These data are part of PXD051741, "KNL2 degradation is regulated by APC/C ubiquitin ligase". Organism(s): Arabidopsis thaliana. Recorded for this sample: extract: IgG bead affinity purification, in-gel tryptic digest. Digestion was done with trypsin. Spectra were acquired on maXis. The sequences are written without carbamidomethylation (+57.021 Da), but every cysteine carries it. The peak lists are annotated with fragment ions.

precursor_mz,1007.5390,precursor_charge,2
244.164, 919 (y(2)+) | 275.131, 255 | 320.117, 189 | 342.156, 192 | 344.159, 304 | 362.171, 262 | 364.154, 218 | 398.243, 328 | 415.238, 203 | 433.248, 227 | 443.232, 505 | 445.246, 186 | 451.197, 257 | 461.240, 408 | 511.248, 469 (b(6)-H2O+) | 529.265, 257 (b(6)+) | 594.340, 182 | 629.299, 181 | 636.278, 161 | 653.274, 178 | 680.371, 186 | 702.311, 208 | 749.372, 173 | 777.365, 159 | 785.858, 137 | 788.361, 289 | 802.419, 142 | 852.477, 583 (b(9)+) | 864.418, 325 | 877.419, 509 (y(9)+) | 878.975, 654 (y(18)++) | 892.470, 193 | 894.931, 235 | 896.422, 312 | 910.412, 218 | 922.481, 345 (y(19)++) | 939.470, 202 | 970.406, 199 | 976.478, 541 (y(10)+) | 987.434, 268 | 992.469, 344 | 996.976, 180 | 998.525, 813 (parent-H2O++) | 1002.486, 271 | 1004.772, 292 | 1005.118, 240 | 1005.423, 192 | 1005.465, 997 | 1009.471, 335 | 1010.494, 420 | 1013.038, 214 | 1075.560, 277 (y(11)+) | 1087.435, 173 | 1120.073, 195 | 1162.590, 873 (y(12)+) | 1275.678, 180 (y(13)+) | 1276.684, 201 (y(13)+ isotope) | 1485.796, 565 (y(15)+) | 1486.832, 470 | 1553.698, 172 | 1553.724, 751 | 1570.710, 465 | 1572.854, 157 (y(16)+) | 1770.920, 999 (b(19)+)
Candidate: IGSPSSPILSVVSSSGSLDPK, 99%
PTMs: none
Elemental formula: C87H148N22O32
Calculated mass: 2013.0630 Da
Mass error: +0.2 ppm
Intensity explained: 39%
Neutral mass: 2013.063 Da
Residues the ladder does not order: I1-G2, P4-S5, P7-I8, S13-D19, P20-K21